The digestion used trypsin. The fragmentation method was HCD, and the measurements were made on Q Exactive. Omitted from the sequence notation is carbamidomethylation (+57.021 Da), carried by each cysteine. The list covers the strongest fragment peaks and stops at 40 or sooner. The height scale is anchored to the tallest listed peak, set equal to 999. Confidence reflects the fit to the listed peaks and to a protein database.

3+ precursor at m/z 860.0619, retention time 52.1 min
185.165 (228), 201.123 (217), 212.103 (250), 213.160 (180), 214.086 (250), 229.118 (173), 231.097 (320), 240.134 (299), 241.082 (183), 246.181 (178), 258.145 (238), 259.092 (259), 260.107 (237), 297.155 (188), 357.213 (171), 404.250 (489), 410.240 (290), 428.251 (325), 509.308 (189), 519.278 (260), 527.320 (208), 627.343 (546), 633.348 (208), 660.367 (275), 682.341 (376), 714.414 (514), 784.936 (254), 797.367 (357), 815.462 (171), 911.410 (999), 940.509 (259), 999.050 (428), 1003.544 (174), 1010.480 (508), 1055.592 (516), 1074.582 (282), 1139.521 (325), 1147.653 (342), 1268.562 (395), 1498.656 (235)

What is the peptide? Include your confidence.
{"AVGSLVCVFM[Oxidation]TEEEVNDYDSAVK": "99%"}

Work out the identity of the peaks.
ion	m/z
y8	911.410
y9	1010.480
y4	404.250
y11	1268.562
y6	682.341
y7	797.367
b5	428.251
y10	1139.521
TE internal	231.097
GSL-H2O internal	240.134
b5-H2O	410.240
y5	519.278
EE internal	259.092
GSL internal	258.145
VC internal	260.107
y13	1498.656
LV-CO internal	185.165
SL internal	201.123
b6	527.320
b6-H2O	509.308
b4-H2O	297.155
EE-H2O internal	241.082
LV internal	213.160
y2	246.181
EV internal	229.118
VGSL internal	357.213